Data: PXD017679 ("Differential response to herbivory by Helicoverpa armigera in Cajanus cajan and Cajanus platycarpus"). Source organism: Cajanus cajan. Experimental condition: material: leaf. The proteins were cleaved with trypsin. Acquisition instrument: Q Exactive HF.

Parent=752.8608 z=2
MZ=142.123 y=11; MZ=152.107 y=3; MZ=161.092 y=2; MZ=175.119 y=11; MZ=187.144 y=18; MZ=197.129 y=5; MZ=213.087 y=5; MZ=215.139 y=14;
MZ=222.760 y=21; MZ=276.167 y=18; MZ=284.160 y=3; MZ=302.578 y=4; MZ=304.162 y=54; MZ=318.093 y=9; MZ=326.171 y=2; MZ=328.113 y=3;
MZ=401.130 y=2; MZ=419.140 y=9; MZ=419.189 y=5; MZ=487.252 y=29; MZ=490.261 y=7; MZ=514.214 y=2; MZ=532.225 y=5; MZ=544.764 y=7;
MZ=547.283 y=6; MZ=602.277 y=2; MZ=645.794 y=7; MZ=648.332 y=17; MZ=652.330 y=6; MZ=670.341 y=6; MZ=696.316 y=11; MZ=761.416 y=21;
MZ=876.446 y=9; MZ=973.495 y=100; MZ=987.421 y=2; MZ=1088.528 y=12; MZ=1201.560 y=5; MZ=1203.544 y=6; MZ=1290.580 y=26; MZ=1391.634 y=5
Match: LTSDDPDLTKDER
Match probability: 0.99
Calculated monoisotopic mass: 1503.7053 Da; Mass error: +1.2 ppm; From protein: Dual specificity protein phosphatase 4 (KK1_023066, A0A151T0U4); Protein's organism: Cajanus cajan; Neutral mass: 1503.707 Da
Matched peaks: 175.119 -> y1; 304.162 -> y2; 419.189 -> y3; 547.283 -> y4; 648.332 -> y5; 761.416 -> y6; 876.446 -> y7; 973.495 -> y8; 487.252 -> y8(2+); 1088.528 -> y9; 544.764 -> y9(2+); 1203.544 -> y10; 602.277 -> y10(2+); 1290.580 -> y11; 645.794 -> y11(2+); 1391.634 -> y12; 696.316 -> y12(2+); 215.139 -> b2; 532.225 -> b5; 1201.560 -> b11; 197.129 -> b2-H2O; 284.160 -> b3-H2O; 514.214 -> b5-H2O; 187.144 -> a2; 213.087 -> internal DP; 318.093 -> internal SDD; 326.171 -> internal PDL; 328.113 -> internal DDP; 419.140 -> internal TSDD; 670.341 -> internal PDLTKD